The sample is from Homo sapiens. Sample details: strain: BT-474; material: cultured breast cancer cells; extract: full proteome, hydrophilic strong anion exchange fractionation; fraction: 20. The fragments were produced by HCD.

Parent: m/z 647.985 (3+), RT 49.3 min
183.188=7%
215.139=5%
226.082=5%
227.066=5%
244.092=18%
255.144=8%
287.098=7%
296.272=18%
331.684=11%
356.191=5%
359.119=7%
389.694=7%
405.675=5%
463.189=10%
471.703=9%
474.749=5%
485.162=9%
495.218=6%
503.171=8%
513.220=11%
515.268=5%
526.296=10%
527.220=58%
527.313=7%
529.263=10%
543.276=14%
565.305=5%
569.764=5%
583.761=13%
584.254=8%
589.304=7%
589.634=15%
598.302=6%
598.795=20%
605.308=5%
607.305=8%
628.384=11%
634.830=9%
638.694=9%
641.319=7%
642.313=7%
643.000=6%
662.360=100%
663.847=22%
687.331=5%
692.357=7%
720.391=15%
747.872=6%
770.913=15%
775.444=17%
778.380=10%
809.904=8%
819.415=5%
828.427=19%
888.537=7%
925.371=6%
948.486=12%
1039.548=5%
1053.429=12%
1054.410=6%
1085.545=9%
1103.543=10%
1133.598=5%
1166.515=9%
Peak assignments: 255.144 y2, 287.098 b2, 356.191 y3, 389.694 y7 2+, 474.749 y9 2+, 485.162 b4-H2O, 503.171 b4, 526.296 y5, 543.276 y10 2+, 598.302 y11-H2O 2+, 598.795 y11-NH3 2+, 607.305 y11 2+, 641.319 y6, 642.313 precursor-NH3 3+, 663.847 y12 2+, 720.391 y13 2+, 770.913 y14 2+, 778.380 y7, 819.415 y15-H2O 2+, 828.427 y15 2+, 948.486 y9, 1085.545 y10
Match: [+43.0058]-DQDTLIQHGIHDGLTVH
Est. probability: 99%
PTMs: carbamylation on the N-terminus; Monoisotopic mass: 1940.9341 Da; Cleavages seen: 12 of 16; Protein: Ubiquilin-2 (UBQLN2, Q9UHD9); Protein positions: 83-99; Taxon: Homo sapiens; Measured neutral mass: 1940.933 Da